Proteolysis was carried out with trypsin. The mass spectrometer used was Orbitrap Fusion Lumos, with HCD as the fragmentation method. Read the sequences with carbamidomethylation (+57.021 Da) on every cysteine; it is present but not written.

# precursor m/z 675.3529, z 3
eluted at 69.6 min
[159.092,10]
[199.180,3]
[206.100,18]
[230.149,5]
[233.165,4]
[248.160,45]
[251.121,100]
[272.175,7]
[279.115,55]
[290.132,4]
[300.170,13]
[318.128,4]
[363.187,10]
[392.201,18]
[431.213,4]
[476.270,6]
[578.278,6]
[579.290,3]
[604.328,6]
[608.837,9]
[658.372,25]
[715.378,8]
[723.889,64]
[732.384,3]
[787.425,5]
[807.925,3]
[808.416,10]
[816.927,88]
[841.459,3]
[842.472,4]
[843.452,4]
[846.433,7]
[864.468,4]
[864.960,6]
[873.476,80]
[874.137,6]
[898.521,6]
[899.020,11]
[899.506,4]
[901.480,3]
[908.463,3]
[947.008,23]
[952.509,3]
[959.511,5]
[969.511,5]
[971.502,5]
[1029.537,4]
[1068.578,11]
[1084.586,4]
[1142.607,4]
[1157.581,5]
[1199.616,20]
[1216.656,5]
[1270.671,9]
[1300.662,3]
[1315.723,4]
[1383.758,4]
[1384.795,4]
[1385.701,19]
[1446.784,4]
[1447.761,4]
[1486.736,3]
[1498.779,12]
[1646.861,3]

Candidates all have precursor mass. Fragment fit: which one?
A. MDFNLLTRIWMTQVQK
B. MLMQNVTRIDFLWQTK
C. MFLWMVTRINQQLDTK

Choice C (MFLWMVTRINQQLDTK). In terms of matched b and y ions, the counts are 1 for A, 2 for B and 19 for C.

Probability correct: 99%
Assigned peaks: 159.092 immonium W, 230.149 y2-H2O, 248.160 y2, 251.121 a2, 272.175 internal LW-CO, 279.115 b2, 290.132 internal WM-CO, 300.170 internal LW, 318.128 internal WM, 363.187 y3, 392.201 b3, 431.213 internal LWM, 476.270 y4, 578.278 b4, 604.328 y5, 608.837 y10^2+, 658.372 y11^2+, 715.378 y12-NH3^2+, 723.889 y12^2+, 732.384 y6, 807.925 y13-H2O^2+, 808.416 y13-NH3^2+, 816.927 y13^2+, 846.433 y7, 864.468 y14-H2O^2+, 864.960 y14-NH3^2+, 873.476 y14^2+, 947.008 y15^2+, 959.511 y8, 1199.616 y10-NH3, 1216.656 y10, 1315.723 y11, 1446.784 y12